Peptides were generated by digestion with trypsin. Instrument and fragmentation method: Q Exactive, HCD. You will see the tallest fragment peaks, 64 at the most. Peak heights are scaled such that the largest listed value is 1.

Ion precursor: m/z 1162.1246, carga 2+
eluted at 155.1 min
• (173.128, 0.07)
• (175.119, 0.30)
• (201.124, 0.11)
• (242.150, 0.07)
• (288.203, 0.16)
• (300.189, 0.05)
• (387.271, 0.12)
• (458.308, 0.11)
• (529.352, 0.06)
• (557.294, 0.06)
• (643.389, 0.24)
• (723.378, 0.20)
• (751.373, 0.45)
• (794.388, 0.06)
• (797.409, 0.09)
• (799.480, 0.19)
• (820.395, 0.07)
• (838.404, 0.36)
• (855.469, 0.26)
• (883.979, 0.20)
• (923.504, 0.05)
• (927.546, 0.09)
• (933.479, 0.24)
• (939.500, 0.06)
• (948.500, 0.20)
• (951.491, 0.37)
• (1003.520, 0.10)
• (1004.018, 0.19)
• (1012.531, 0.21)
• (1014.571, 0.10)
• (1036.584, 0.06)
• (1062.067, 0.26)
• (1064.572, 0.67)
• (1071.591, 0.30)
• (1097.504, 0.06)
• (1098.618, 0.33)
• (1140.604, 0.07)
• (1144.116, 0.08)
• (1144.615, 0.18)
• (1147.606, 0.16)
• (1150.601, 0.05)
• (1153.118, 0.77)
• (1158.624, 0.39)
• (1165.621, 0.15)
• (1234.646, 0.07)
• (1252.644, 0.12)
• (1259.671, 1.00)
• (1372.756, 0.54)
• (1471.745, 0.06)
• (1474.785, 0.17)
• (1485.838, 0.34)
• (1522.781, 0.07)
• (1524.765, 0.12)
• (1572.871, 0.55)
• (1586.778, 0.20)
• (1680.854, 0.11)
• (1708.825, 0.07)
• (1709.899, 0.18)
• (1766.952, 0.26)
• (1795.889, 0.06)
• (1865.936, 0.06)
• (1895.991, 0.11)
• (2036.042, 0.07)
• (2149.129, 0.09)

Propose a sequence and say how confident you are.
SLVQEGHSLITSGSQGVNAAVIR - 99%

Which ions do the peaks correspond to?
* 175.119 = y(1)
* 288.203 = y(2)
* 387.271 = y(3)
* 458.308 = y(4)
* 643.389 = y(6)
* 799.480 = y(8)
* 927.546 = y(9)
* 1014.571 = y(10)
* 1071.591 = y(11)
* 1158.624 = y(12)
* 1259.671 = y(13)
* 1372.756 = y(14)
* 1485.838 = y(15)
* 1572.871 = y(16)
* 855.469 = y(17)++
* 1766.952 = y(18)
* 883.979 = y(18)++
* 1895.991 = y(19)
* 948.500 = y(19)++
* 1012.531 = y(20)++
* 1062.067 = y(21)++
* 201.124 = b(2)
* 300.189 = b(3)
* 557.294 = b(5)
* 751.373 = b(7)
* 838.404 = b(8)
* 951.491 = b(9)
* 1064.572 = b(10)
* 1165.621 = b(11)
* 1252.644 = b(12)
* 1524.765 = b(15)
* 1680.854 = b(17)
* 1865.936 = b(19)
* 933.479 = b(19)++
* 2036.042 = b(21)
* 2149.129 = b(22)
* 1140.604 = y(12)-H2O
* 939.500 = y(19)-H2O++
* 1003.520 = y(20)-H2O++
* 1004.018 = y(20)-NH3++
* 820.395 = b(8)-H2O
* 1147.606 = b(11)-H2O
* 1234.646 = b(12)-H2O
* 173.128 = a(2)
* 723.378 = a(7)
* 1036.584 = a(10)
* 1153.118 = p-H2O++
* 242.150 = int AAV

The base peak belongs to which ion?
m/z 1259.671 is labelled y(13), which refers to the last 13 residues (TSGSQGVNAAVIR), charge 1+.

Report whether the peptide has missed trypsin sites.
No, none.

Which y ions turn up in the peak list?
y1, y2, y3, y4, y6, y8, y9, y10, y11, y12, y13, y14, y15, y16, y17, y18, y19, y20 and y21.

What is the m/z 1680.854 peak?
The identity of the m/z 1680.854 peak is b(17): the first 17 residues (SLVQEGHSLITSGSQGV), charge 1+.